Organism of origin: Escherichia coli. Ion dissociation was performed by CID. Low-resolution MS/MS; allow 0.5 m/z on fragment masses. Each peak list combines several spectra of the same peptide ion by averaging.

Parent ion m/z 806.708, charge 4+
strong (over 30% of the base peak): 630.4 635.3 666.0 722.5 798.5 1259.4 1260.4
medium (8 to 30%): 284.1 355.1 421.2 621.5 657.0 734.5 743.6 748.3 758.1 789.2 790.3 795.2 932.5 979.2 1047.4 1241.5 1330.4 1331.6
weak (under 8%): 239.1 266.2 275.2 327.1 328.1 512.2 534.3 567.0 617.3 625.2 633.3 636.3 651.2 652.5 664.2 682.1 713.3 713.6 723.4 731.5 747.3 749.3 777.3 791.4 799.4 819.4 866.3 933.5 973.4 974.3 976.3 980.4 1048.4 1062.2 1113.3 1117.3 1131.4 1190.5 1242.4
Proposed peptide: M(ox)VKRADAGAIVAQLRIAIAPDDIAITLHHK - 0.99
PTMs: oxidation on M1
Elemental formula: C142H243N43O40S
Theoretical neutral mass: 3222.8023 Da
Protein match: Bifunctional polymyxin resistance protein ArnA (arnA, P77398)
Location: 135-164
Protein's organism: Escherichia coli
Labelled peaks: 284.1 = y2+, 421.2 = y3+, 534.3 = y4+, 617.3 = y5-H2O+, 630.4 = y11++, 635.3 = y5+, 636.3 = y5+ M+1, 666.0 = y12++, 722.5 = y13++, 748.3 = y6+, 749.3 = y6+ M+1, 758.1 = y14++, 798.5 = b15++, 819.4 = y7+, 932.5 = y8+, 933.5 = y8+ M+1, 1047.4 = y9+, 1048.4 = y9+ M+1, 1241.5 = y11-H2O+, 1242.4 = y11-H2O+ M+1, 1259.4 = y11+, 1260.4 = y11+ M+1, 1330.4 = y12+, 1331.6 = y12+ M+1